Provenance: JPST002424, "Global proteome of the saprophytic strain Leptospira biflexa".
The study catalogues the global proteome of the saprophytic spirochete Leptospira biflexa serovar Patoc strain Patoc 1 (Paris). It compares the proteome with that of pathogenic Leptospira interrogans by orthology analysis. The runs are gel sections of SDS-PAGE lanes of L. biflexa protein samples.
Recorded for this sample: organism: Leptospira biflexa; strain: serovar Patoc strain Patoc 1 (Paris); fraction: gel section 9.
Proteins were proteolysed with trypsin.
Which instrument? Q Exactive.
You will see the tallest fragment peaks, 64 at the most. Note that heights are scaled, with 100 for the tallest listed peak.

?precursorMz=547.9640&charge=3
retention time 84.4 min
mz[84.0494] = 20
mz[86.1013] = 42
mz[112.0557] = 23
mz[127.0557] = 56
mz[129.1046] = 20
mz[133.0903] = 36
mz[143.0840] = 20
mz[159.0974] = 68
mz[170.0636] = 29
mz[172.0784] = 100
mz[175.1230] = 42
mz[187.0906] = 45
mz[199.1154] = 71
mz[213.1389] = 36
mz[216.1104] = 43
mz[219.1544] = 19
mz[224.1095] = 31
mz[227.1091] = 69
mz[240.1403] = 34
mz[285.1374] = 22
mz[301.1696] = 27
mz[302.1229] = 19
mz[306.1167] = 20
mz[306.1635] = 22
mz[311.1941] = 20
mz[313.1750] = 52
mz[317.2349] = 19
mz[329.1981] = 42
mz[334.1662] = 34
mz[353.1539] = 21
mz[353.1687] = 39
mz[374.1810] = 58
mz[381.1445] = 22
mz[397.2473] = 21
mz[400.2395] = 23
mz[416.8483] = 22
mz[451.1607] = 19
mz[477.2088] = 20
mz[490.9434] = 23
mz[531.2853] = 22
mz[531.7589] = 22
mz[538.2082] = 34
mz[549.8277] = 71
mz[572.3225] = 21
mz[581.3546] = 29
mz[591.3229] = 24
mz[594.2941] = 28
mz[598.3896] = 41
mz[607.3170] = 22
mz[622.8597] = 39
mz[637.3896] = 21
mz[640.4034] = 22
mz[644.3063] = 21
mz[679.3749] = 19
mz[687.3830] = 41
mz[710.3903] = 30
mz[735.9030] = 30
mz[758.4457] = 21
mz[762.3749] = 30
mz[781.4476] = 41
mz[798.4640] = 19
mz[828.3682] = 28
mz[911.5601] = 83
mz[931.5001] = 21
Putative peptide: GNPEFWIAEIRPGR - 0.99
Matched intensity: 34%; Backbone bonds with an ion: 8 of 13; Precursor neutral mass: 1640.870 Da; Stretches of unproven order: G1-N2, F5-W6, A8-E9, I10-R11, P12-G13
Interpreted peaks: y1+ at 175.1230, y3+ at 329.1981, y5+ at 598.3896, y7+ at 798.4640, y8+ at 911.5601, y10++ at 622.8597, y11++ at 687.3830, y12++ at 735.9030, y12+++ at 490.9434, b2+ at 172.0784, y3-H2O+ at 311.1941, y5-NH3+ at 581.3546, y6-NH3+ at 710.3903, y7-NH3+ at 781.4476, b4-NH3+ at 381.1445, internal-PEF at 374.1810, immonium W at 159.0974